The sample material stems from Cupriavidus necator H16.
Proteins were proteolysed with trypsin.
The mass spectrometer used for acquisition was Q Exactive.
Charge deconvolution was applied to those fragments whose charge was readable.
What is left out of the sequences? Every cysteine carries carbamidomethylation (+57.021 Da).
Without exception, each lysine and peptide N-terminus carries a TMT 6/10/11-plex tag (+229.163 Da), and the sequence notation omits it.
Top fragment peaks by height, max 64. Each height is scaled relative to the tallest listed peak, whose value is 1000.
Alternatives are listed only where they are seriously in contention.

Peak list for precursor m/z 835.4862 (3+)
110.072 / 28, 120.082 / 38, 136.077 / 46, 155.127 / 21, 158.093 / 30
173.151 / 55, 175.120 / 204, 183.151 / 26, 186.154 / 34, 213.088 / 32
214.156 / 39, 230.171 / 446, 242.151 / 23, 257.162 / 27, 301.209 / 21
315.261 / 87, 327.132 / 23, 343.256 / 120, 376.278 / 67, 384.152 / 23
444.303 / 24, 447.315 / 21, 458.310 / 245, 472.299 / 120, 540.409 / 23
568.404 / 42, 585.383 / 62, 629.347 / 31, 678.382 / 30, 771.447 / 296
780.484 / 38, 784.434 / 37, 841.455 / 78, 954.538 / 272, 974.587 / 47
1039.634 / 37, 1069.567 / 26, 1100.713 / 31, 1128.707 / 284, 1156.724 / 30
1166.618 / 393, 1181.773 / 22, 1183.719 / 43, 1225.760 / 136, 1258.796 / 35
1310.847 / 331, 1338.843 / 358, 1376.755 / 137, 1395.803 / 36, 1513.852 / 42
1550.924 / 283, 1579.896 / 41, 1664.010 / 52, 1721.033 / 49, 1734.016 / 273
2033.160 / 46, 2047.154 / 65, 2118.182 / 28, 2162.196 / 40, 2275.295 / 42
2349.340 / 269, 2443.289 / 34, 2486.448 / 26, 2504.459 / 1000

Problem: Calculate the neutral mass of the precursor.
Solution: Subtract 1.00728 from the m/z and multiply the result by 3: 2503.437 Da.

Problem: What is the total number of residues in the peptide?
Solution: Length: 19 residues.

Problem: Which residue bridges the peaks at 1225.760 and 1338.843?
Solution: Between the peaks lies a gap of 113.083, matching leucine or isoleucine (L/I), for which the residue mass is 113.084.

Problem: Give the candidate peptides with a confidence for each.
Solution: IELADKPIPDIGPNDALVR
ID confidence: high, 99%

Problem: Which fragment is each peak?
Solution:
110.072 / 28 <unassigned>, 120.082 / 38 <unassigned>, 136.077 / 46 <unassigned>, 155.127 / 21 <unassigned>, 158.093 / 30 <y1-NH3>
173.151 / 55 <unassigned>, 175.120 / 204 <y1>, 183.151 / 26 <unassigned>, 186.154 / 34 <unassigned>, 213.088 / 32 <PD internal>
214.156 / 39 <unassigned>, 230.171 / 446 <cleaved tag>, 242.151 / 23 <unassigned>, 257.162 / 27 <y2-NH3>, 301.209 / 21 <unassigned>
315.261 / 87 <a1>, 327.132 / 23 <PND internal>, 343.256 / 120 <b1>, 376.278 / 67 <unassigned>, 384.152 / 23 <GPND internal>
444.303 / 24 <a2>, 447.315 / 21 <unassigned>, 458.310 / 245 <y4>, 472.299 / 120 <b2>, 540.409 / 23 <unassigned>
568.404 / 42 <KPI internal>, 585.383 / 62 <b3>, 629.347 / 31 <unassigned>, 678.382 / 30 <unassigned>, 771.447 / 296 <b5>
780.484 / 38 <unassigned>, 784.434 / 37 <y7>, 841.455 / 78 <y8>, 954.538 / 272 <y9>, 974.587 / 47 <unassigned>
1039.634 / 37 <unassigned>, 1069.567 / 26 <y10>, 1100.713 / 31 <a6>, 1128.707 / 284 <b6>, 1156.724 / 30 <unassigned>
1166.618 / 393 <y11>, 1181.773 / 22 <unassigned>, 1183.719 / 43 <unassigned>, 1225.760 / 136 <b7>, 1258.796 / 35 <unassigned>
1310.847 / 331 <a8>, 1338.843 / 358 <b8>, 1376.755 / 137 <y13>, 1395.803 / 36 <unassigned>, 1513.852 / 42 <unassigned>
1550.924 / 283 <b10>, 1579.896 / 41 <unassigned>, 1664.010 / 52 <b11>, 1721.033 / 49 <b12>, 1734.016 / 273 <y14>
2033.160 / 46 <y17>, 2047.154 / 65 <b15>, 2118.182 / 28 <b16>, 2162.196 / 40 <y18>, 2275.295 / 42 <unassigned>
2349.340 / 269 <unassigned>, 2443.289 / 34 <unassigned>, 2486.448 / 26 <unassigned>, 2504.459 / 1000 <precursor>